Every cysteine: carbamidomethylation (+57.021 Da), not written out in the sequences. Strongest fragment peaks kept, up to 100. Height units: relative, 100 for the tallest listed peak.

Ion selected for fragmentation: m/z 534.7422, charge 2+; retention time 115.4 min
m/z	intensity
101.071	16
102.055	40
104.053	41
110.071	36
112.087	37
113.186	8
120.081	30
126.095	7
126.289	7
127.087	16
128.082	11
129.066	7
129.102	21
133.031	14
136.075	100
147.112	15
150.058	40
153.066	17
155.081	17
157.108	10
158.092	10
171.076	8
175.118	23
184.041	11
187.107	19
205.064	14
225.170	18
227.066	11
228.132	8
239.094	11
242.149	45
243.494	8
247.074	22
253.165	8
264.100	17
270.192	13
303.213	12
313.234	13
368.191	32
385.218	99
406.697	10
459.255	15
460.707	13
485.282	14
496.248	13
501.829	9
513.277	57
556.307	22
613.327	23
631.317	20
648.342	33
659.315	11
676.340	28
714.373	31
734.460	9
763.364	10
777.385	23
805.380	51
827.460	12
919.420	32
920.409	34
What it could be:
1) RIDQYENM (99%)
Calculated mass: 1067.4706 Da
Error: -0.7 ppm
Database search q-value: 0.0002
Observed mass: 1067.470 Da
Interpreted peaks:
imm. Q 101.071
imm. E 102.055
imm. M 104.053
imm. R-NH3 112.087
imm. Y 136.075
y1 150.058
y2-NH3 247.074
b2-NH3 253.165
y2 264.100
b2 270.192
b3-NH3 368.191
b3 385.218
a4 485.282
b4-NH3 496.248
b4 513.277
a5 648.342
b5-NH3 659.315
b5 676.340
a6 777.385
b6 805.380
b7 919.420

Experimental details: The sample was prepared from Brugia malayi. Experimental condition: material: whole worms; time: adult male; treatment: PNGase F deglycosylation in 18O water; extract: total tryptic peptides (no enrichment). Cleavage enzyme: trypsin. Which instrument? Q Exactive.